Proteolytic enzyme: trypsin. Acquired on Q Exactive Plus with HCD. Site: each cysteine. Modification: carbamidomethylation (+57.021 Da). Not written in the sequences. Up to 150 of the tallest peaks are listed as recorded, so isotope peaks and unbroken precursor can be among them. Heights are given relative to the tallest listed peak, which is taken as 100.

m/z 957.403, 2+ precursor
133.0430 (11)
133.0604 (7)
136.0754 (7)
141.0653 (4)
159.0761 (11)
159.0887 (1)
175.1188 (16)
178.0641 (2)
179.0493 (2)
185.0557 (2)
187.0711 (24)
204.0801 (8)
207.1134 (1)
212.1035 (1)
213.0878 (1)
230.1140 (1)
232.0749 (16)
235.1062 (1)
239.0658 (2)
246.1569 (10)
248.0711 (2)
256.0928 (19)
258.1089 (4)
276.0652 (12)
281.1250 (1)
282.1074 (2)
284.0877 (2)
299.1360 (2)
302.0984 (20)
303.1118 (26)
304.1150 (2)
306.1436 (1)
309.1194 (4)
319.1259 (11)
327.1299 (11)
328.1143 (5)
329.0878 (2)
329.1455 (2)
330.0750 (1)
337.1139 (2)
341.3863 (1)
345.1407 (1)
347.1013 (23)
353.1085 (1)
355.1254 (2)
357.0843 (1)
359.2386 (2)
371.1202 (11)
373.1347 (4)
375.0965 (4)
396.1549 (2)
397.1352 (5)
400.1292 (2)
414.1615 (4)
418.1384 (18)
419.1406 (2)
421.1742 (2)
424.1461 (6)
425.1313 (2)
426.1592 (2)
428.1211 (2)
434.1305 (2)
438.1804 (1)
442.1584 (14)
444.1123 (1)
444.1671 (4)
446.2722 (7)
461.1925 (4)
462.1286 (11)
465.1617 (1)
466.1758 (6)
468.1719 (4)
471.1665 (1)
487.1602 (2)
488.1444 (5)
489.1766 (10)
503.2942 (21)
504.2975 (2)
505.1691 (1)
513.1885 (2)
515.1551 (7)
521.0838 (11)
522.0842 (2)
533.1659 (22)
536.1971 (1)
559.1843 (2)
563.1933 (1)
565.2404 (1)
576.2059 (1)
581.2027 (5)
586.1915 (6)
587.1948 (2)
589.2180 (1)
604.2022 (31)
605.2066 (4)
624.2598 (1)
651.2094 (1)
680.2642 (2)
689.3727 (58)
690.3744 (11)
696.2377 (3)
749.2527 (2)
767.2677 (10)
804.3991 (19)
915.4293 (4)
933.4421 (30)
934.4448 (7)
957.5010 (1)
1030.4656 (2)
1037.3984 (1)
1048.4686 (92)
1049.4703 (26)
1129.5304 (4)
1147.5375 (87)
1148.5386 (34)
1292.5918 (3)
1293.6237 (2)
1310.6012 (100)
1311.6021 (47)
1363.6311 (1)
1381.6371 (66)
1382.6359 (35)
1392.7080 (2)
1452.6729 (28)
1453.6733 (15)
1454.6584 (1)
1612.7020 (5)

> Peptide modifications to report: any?
No.

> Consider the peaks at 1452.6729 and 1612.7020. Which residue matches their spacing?
gap=160.0291; residue=cysteine (C) with carbamidomethylation; residue mass=160.0306

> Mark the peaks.
- y1 +R, 175.1188
- y2 +A, 246.1569
- y3 +L, 359.2386
- y4 +S, 446.2722
- y5 +G, 503.2942
- y6 +W, 689.3727
- y7 +D, 804.3991
- y8 +E, 933.4421
- y9 +D, 1048.4686
- y10 +V, 1147.5375
- y11 +Y, 1310.6012
- y12 +A, 1381.6371
- y13 +A, 1452.6729
- y14 +C, 1612.7020
- b2 +DA, 187.0711
- b3 +D, 302.0984
- b4 +C, 462.1286
- b5 +A, 533.1659
- b6 +A, 604.2022
- b7 +Y, 767.2677
- y8-H2O, 915.4293
- y9-H2O, 1030.4656
- y10-H2O, 1129.5304
- y11-H2O, 1292.5918
- y12-H2O, 1363.6311
- b3-H2O, 284.0877
- b5-H2O, 515.1551
- b6-H2O, 586.1915
- b7-H2O, 749.2527
- a2, 159.0761
- a4, 434.1305
- a5, 505.1691
- a6, 576.2059
- int(CA-CO), 204.0801
- int(AY-CO), 207.1134
- int(CA), 232.0749
- int(AY), 235.1062
- int(DC-CO), 248.0711
- int(DC), 276.0652
- int(CAA), 303.1118
- int(AAY), 306.1436
- int(ADC), 347.1013
- int(ADCA), 418.1384
- int(CAAY), 466.1758
- imm(C(cam)), 133.0430
- imm(Y), 136.0754
- int(CAA) isotope, 304.1150
- int(ADCA) isotope, 419.1406
- y5 isotope, 504.2975
- b6-H2O isotope, 587.1948
- b6 isotope, 605.2066
- y6 isotope, 690.3744
- y8 isotope, 934.4448
- y9 isotope, 1049.4703
- y10 isotope, 1148.5386
- y11 isotope, 1311.6021
- y12 isotope, 1382.6359
- y13 isotope, 1453.6733

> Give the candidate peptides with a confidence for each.
DADCAAYVDEDWGSLAR
Estimated probability: 99%

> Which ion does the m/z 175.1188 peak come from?
mz=175.1188; ion=y1; description=the last residue (R), charge 1+

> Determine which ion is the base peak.
The ion y11 accounts for m/z 1310.6012: the last 11 residues (YVDEDWGSLAR), charge 1+.

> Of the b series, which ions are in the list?
b2, b3, b4, b5, b6 and b7.

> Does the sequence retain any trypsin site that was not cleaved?
No missed sites.